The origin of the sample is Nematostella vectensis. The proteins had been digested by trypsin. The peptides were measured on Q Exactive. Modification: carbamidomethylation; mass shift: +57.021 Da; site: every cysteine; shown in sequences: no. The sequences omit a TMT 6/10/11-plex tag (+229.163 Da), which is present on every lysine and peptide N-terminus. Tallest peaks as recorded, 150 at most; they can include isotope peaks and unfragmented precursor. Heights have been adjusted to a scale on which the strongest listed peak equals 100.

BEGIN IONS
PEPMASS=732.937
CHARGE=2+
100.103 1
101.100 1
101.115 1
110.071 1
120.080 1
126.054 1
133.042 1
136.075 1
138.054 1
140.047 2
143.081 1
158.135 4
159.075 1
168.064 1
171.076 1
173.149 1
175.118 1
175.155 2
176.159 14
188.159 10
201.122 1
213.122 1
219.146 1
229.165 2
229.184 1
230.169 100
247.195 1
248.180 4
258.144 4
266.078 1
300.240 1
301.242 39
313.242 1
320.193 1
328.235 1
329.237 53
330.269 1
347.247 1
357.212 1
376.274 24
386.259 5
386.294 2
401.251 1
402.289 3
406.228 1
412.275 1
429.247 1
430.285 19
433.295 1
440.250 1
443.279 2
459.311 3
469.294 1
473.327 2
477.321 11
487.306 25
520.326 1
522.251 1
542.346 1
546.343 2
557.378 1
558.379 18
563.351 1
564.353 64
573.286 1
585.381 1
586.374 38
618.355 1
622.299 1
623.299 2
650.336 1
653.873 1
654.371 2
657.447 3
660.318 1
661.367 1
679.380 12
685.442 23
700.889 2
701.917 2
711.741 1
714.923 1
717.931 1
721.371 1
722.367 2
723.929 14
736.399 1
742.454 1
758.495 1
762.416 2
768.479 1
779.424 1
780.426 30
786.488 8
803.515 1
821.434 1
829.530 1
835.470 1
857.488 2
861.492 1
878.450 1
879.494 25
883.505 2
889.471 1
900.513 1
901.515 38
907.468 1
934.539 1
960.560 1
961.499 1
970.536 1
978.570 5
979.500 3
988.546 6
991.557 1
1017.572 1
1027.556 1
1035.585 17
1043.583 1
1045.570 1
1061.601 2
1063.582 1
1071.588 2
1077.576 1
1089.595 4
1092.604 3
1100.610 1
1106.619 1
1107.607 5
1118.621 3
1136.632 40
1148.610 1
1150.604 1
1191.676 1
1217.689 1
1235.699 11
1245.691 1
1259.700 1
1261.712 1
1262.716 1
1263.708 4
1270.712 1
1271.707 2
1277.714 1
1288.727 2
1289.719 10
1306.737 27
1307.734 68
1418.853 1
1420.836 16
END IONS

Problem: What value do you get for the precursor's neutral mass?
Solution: It is 1463.859 Da, since (m/z − 1.00728) × 2 gives that value.

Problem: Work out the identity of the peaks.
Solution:
ion	m/z
internal TG	159.075
internal VT	201.122
cleaved tag	230.169
internal TGV	258.144
a1+	301.242
b1+	329.237
internal TGVV	357.212
y1+	376.274
a2+	402.289
b2-H2O+	412.275
b2+	430.285
y6++	440.250
a3+	459.311
b3-H2O+	469.294
y2+	477.321
b3+	487.306
y3-H2O+	546.343
a4+	558.379
y3+	564.353
b4+	586.374
a5+	657.447
y4-H2O+	661.367
y4+	679.380
b5+	685.442
p-H2O++	723.929
a6+	758.495
y5-H2O+	762.416
b6-H2O+	768.479
y5+	780.426
b6+	786.488
y6-H2O+	861.492
y6+	879.494
b7-H2O+	883.505
b7+	901.515
y7-H2O+	960.560
b8-H2O+	970.536
y7+	978.570
b8+	988.546
y8-H2O+	1017.572
y8+	1035.585
a9+	1061.601
b9-H2O+	1071.588
b9+	1089.595
y9-H2O+	1118.621
y9+	1136.632

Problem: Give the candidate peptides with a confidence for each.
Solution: VTGVVTDSTK
Match confidence: near certain, 99%

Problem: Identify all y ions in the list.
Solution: y1, y2, y3, y4, y5, y6, y7, y8 and y9.

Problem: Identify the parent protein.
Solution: Oxysterol-binding protein (NEMVEDRAFT_v1g163524, A7RWH9), residues 547 to 556.